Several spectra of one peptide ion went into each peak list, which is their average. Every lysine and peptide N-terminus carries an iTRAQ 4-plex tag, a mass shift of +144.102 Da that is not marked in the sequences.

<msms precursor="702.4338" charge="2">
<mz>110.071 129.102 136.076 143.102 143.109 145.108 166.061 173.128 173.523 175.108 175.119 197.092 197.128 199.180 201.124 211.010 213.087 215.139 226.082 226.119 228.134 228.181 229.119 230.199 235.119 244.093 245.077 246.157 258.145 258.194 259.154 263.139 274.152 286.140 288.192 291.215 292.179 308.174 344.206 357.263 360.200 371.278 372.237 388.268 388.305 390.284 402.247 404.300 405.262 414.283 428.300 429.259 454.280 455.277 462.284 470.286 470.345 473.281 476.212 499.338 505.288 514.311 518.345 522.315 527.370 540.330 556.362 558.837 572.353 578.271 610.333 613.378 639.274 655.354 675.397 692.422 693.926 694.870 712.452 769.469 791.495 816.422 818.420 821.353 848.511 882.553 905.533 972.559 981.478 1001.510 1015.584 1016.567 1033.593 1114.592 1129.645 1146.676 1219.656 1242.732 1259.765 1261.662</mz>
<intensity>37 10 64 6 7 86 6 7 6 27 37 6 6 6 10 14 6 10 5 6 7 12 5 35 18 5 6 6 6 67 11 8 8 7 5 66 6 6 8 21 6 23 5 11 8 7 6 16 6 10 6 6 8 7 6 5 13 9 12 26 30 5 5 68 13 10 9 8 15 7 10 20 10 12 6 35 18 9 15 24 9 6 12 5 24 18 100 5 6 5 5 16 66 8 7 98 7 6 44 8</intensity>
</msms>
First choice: ILQGGVGIPHIR
Match probability: 99%
Molecular formula: C61[13C]3H110N19[15N]O15 | Calculated mass: 1402.8531 Da | Backbone bonds with an ion: 10 of 11 | Residues the ladder does not order: P9-H10
Peak identities:
y1	175.12
y4	522.32
y6	692.42
y7	791.50
y8	848.51
y9	905.53
y10	1033.59
y11	1146.68
b1	258.19
b2	371.28
b3	499.34
b4	556.36
b5	613.38
b6	712.45
b7	769.47
b8	882.55
b10²⁺	558.84
y4-NH3	505.29
y6-NH3	675.40
y10-NH3	1016.57
y11-NH3	1129.65
a1	230.20
precursor-NH3²⁺	693.93
int PH	235.12
imm H	110.07
intact tag	145.11

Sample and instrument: The specimen is from Plasmodium falciparum. Fragmentation by HCD.